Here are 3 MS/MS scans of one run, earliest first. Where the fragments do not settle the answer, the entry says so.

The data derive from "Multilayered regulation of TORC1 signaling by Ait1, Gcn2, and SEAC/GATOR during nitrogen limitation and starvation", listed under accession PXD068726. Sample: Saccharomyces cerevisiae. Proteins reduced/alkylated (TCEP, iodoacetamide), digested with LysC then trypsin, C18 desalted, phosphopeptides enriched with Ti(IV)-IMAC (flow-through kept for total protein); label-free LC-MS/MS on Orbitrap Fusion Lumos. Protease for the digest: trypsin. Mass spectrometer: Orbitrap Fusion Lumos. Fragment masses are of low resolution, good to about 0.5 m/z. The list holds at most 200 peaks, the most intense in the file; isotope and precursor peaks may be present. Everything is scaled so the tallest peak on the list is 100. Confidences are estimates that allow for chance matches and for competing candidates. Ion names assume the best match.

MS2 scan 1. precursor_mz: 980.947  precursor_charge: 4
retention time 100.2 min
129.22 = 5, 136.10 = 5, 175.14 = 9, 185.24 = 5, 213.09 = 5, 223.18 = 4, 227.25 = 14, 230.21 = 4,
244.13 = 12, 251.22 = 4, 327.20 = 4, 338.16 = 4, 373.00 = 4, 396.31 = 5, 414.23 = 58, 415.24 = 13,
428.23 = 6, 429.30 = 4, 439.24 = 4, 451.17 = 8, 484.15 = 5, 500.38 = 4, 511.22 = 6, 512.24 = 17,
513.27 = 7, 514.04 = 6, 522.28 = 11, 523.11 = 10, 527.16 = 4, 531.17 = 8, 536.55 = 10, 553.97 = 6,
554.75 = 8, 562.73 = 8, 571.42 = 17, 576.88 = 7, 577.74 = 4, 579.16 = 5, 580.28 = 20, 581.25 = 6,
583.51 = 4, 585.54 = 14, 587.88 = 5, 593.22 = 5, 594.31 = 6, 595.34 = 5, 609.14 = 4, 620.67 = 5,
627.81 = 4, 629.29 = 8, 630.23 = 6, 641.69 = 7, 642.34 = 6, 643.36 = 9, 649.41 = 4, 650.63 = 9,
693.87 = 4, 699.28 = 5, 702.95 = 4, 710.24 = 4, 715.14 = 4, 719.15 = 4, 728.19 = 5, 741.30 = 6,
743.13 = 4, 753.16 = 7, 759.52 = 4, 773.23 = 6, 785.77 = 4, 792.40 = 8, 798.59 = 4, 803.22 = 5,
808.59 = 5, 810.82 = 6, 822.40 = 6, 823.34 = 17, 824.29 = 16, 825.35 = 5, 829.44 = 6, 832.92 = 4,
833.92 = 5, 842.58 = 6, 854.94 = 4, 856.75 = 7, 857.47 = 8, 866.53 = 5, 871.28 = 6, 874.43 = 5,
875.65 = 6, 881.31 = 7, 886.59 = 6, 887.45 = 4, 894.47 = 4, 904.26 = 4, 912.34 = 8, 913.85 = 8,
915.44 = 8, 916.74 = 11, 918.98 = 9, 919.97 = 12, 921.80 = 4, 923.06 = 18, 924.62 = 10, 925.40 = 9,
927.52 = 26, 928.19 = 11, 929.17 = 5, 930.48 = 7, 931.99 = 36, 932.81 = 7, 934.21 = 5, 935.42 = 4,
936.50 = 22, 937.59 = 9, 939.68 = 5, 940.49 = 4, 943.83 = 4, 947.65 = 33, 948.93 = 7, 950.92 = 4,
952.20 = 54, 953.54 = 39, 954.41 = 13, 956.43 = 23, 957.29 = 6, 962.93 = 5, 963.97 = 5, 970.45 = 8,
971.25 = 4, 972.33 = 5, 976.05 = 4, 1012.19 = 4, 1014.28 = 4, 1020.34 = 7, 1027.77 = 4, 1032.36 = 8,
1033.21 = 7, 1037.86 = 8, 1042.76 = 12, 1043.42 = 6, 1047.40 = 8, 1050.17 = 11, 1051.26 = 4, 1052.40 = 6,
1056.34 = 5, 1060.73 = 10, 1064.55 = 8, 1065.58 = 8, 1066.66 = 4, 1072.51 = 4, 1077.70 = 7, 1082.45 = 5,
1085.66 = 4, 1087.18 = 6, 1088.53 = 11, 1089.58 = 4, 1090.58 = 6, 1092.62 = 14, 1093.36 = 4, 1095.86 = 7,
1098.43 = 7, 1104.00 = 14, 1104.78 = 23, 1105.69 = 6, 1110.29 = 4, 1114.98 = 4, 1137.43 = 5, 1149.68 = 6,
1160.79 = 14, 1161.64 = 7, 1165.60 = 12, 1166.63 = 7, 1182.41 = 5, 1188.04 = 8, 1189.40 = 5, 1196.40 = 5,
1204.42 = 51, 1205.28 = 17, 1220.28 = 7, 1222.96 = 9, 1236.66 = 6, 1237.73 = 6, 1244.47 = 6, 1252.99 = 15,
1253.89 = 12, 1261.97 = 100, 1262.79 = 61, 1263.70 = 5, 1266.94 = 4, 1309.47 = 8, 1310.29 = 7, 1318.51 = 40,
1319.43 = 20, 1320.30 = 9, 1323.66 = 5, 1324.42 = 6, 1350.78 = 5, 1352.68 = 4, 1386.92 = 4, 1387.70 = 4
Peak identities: 175.14 y1, 338.16 y2, 451.17 y3, 580.28 y4, 823.34 y6, 936.50 y7, 1064.55 y8, 1165.60 y9, 953.54 y16++, 1060.73 y18++, 1104.00 y19++, 1160.79 y20++, 1204.42 y21++, 1261.97 y22++, 1318.51 y23++, 244.13 b2, 512.24 b4, 609.14 b5, 643.36 b11++, 414.23 b4-H3PO4, 511.22 b5-H3PO4, 822.40 b8-H3PO4, 857.47 b15++ or b23+++, 956.43 prec-H3PO4++++, 136.10 immonium Y, 415.24 b4-H3PO4 isotope, 513.27 b4 isotope, 581.25 y4 isotope, 937.59 y7 isotope, 1166.63 y9 isotope
Proposed sequence: SRST(ph)PS(ph)SGNNHIDSLSVDRENGVNATQINEELYR via the M+1 peak
Posterior probability: 0.25
Also possible: SRST(ph)PSS(ph)GNNHIDSLSVDRENGVNATQINEELYR via the M+1 peak 0.25; SRS(ph)TPS(ph)SGNNHIDSLSVDRENGVNATQINEELYR via the M+1 peak 0.15; SRS(ph)TPSS(ph)GNNHIDSLSVDRENGVNATQINEELYR via the M+1 peak 0.10
The fragments leave the site open.

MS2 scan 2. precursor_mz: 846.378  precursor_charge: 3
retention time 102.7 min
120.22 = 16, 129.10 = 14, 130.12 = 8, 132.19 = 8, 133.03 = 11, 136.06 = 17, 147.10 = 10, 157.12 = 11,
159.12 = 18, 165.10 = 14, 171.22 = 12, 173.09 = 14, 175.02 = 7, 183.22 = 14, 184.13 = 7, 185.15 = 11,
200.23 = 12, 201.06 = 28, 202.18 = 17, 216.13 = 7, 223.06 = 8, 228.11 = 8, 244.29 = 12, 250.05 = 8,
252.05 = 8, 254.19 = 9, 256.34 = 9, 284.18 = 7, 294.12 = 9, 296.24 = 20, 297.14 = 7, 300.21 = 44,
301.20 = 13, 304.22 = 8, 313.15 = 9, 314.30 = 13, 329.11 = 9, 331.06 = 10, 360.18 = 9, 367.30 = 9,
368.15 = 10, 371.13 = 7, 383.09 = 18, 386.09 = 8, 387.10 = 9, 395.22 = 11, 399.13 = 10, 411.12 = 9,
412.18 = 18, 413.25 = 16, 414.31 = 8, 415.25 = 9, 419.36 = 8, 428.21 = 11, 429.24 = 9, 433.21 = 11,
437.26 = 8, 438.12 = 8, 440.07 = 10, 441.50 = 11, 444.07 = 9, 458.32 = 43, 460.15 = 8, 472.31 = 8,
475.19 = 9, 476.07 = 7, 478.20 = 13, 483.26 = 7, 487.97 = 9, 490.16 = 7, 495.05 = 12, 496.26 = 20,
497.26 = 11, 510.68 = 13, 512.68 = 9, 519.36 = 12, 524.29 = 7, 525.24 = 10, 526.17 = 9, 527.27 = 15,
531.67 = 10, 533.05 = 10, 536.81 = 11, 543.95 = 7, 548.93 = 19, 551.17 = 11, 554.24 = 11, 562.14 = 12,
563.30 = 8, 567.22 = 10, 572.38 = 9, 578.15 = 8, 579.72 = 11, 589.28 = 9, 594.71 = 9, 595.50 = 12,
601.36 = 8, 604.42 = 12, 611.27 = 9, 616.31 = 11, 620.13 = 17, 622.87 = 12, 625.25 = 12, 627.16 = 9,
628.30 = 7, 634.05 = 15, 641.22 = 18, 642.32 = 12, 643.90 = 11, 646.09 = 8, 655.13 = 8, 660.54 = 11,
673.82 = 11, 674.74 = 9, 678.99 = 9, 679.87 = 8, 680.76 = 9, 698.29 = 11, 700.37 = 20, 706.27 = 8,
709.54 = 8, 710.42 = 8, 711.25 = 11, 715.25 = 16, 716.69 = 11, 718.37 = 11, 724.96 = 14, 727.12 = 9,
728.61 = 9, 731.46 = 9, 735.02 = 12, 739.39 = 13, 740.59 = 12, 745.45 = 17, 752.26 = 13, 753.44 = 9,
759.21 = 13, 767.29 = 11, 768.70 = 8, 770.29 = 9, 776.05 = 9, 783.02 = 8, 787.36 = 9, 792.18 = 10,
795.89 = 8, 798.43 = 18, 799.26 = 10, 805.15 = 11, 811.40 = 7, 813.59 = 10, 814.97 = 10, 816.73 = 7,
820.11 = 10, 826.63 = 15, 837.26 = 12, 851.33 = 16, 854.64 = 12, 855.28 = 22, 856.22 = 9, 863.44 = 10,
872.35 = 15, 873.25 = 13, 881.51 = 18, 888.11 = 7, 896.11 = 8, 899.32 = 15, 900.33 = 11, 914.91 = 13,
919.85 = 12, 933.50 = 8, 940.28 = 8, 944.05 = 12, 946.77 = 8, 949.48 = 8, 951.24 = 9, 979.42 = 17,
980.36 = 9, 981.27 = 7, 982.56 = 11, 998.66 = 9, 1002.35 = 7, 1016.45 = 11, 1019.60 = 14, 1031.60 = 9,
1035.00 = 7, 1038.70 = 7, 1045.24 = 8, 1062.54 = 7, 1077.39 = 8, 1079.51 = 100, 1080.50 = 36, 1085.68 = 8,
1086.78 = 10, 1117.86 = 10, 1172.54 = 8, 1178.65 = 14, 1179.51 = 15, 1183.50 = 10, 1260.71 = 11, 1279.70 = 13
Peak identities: 147.10 y1, 458.32 y4, 625.25 y5, 739.39 y6, 1183.50 y10, 872.35 b8, 1019.60 b9, 1179.51 b10, 527.27 y5-H3PO4, 1085.68 y10-H3PO4, 1172.54 y11-H3PO4, 284.18 b3-NH3, 524.29 b5-H2O, 770.29 b14++ or y7-H3PO4, 1079.51 b19-H2O++ or y9-NH3, 813.59 prec-H3PO4+++, 120.22 immonium F
Proposed sequence: QTAQLSNEFC(cam)SSSVEENS(ph)PTIK via the M+1 peak
Posterior probability: 0.80

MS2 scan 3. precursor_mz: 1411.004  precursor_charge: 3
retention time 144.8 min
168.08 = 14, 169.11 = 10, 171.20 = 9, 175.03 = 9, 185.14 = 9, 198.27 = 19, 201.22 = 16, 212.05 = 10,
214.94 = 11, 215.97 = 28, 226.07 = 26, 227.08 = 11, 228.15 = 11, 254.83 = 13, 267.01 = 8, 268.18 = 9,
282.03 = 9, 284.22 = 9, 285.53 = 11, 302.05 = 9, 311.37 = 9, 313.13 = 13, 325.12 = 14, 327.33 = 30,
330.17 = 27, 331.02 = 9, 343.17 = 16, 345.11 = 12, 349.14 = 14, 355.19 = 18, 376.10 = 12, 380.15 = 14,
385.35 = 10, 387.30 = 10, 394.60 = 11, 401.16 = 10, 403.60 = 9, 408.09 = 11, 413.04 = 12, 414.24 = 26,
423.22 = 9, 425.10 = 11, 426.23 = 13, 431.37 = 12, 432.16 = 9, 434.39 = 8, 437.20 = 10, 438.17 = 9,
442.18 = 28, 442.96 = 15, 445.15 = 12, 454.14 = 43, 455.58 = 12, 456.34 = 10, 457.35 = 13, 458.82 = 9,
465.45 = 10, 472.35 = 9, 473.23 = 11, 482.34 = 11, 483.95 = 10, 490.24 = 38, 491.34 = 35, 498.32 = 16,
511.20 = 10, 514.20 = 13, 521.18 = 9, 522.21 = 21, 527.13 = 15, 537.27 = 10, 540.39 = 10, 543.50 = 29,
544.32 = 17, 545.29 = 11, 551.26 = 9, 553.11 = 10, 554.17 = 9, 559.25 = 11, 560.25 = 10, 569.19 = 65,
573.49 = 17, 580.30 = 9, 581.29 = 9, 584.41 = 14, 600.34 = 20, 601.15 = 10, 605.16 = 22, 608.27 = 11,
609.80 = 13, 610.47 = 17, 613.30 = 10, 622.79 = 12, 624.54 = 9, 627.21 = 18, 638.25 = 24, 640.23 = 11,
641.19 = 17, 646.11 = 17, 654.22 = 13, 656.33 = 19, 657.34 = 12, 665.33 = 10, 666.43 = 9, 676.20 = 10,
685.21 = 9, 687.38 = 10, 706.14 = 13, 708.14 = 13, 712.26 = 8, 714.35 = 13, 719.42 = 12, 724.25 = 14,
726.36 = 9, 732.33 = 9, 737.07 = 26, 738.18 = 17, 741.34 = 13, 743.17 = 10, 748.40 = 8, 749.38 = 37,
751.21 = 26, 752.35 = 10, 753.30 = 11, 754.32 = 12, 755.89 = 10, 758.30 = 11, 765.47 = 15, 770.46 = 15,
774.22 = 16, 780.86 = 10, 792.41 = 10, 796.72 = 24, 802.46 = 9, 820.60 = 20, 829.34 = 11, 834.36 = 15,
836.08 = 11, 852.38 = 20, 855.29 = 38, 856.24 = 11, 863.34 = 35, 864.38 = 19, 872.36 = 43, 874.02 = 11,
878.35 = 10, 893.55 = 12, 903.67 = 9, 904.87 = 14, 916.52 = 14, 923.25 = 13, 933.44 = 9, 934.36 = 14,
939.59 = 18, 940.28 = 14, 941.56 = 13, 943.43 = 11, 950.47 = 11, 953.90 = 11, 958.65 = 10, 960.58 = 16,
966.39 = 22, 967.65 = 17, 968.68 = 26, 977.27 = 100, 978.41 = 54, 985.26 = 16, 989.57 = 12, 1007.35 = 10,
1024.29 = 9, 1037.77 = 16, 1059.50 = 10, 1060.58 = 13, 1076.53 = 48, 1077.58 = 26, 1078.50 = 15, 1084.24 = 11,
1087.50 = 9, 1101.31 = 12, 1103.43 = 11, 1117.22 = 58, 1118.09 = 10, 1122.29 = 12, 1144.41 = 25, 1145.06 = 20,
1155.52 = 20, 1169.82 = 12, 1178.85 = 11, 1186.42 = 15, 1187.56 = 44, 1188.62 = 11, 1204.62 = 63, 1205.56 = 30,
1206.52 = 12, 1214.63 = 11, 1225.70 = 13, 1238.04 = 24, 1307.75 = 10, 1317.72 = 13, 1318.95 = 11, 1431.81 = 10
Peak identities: 175.03 y1, 376.10 y3, 490.24 y4, 605.16 y5, 749.38 y7, 863.34 y8, 977.27 y9, 1076.53 y10, 1204.62 y11, 1317.72 y12, 302.05 b3, 872.36 b8, 855.29 b8-NH3, 856.24 b8-NH3 isotope, 864.38 y8 isotope, 978.41 y9 isotope, 1077.58 y10 isotope, 1205.56 y11 isotope
Proposed sequence: DVSQNTNLLPVSPQEVDIFDSQNGSNNIQVNNGSDNSNR via the M+1 peak
Posterior probability: 0.85
Calculated monoisotopic mass: 4228.9493 Da | Order not shown by the fragments: D1-S3, Q4-L8, L9-N27, G33-S34, S37-N38